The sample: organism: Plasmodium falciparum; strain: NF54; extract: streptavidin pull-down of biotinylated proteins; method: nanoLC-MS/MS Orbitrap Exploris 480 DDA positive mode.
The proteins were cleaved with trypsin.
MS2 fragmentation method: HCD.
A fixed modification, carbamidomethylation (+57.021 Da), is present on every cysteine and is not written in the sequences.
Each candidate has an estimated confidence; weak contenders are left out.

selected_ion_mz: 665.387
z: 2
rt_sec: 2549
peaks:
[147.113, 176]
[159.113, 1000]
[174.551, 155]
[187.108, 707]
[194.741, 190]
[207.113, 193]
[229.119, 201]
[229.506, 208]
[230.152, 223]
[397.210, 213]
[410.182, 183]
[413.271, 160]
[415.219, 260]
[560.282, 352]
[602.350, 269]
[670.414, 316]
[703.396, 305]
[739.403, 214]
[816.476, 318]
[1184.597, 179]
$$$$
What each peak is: 159.113 a2 | 187.108 b2 | 816.476 y7 | 703.396 y6 | 602.350 y5 | 415.219 b4 | 230.152 internal-TK | 397.210 b4-H2O | 229.119 y2-NH3
Candidates, best first:
#1 SVLDVLTKIDQV | 0.90
Modifications: none; Calculated monoisotopic mass: 1328.7551 Da; Intensity explained: 60%; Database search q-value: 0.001; Observed mass: 1328.759 Da; Order taken from the database: S1-V2, L3-D4, K8-V12